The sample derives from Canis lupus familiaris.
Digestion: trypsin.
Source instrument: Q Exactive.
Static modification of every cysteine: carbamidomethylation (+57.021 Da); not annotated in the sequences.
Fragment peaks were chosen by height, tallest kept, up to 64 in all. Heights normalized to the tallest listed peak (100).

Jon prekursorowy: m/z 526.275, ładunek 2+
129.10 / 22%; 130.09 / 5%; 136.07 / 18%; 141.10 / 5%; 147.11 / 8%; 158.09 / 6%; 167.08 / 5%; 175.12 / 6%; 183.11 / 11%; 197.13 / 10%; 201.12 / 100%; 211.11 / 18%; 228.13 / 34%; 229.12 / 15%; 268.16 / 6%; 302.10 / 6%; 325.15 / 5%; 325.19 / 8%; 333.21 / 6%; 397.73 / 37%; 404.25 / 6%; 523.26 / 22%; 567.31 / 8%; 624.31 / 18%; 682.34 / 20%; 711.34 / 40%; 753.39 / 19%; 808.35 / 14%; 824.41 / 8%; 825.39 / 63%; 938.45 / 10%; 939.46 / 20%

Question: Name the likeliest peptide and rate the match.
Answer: {"INAADYASVK": "high"}

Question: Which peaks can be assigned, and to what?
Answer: 129.10 -> y1-H2O; 130.09 -> y1-NH3; 136.07 -> imm Y; 147.11 -> y1; 211.11 -> b2-NH3; 228.13 -> b2; 333.21 -> y3; 404.25 -> y4; 567.31 -> y5; 682.34 -> y6; 753.39 -> y7; 824.41 -> y8; 938.45 -> y9

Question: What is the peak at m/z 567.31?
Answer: The annotation at m/z 567.31 is y5, which stands for the last 5 residues (YASVK), charge 1+.

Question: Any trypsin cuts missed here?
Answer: There are none.